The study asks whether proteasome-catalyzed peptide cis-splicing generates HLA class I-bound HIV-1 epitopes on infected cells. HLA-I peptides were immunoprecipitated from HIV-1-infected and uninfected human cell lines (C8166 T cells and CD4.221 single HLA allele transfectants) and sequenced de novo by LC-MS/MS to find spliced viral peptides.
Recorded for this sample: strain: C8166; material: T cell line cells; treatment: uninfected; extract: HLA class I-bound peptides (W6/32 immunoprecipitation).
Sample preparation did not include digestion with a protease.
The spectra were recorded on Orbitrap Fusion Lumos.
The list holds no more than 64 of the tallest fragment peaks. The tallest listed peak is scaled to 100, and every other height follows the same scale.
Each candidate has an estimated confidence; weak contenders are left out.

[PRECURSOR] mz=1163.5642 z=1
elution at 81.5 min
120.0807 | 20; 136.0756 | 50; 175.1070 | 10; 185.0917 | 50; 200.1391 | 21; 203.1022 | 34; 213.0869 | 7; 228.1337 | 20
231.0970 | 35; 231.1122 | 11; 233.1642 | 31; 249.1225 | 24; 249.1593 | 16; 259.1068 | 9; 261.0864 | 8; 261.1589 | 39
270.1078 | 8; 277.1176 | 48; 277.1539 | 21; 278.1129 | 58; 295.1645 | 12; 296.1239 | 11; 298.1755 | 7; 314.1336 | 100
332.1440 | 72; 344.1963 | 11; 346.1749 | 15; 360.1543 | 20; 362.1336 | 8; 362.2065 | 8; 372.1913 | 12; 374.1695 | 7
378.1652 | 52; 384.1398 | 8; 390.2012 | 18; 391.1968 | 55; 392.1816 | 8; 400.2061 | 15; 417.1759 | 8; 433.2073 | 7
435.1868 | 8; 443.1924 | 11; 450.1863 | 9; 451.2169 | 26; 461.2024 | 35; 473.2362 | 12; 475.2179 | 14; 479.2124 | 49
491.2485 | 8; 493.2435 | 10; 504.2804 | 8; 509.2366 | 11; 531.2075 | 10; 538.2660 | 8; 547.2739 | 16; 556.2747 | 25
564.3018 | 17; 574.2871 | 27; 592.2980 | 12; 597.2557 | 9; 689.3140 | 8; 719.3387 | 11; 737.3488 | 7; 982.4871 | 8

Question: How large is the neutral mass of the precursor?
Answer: That works out to 1162.557 Da: (m/z − 1.00728) × 1.

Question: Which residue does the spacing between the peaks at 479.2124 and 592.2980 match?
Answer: The peaks are 113.0856 apart, matching leucine or isoleucine (L/I) with residue mass 113.0841.

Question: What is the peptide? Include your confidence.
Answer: {"TTEFLYNLY": "very strong, 99%"}

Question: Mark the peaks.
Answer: b3 = 332.1440 | y3-H2O = 391.1968 | internal TEF = 378.1652 | Y immonium = 136.0756 | b4 = 479.2124 | b4-H2O = 461.2024 | b2 = 203.1022 | b5-H2O = 574.2871 | a4 = 451.2169 | y2-H2O = 277.1539 | internal TEF-H2O = 360.1543 | F immonium = 120.0807 | internal EFL = 390.2012 | a5 = 564.3018 | y2 = 295.1645 | internal EFL-H2O = 372.1913 | b5 = 592.2980 | a2 = 175.1070 | internal LYNL = 504.2804 | internal TEFL = 491.2485 | internal FLYN = 538.2660 | b8 = 982.4871 | b6-H2O = 737.3488

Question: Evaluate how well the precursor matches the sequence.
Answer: Referenced to the computed m/z of 1163.5619, the error is +2.0 ppm.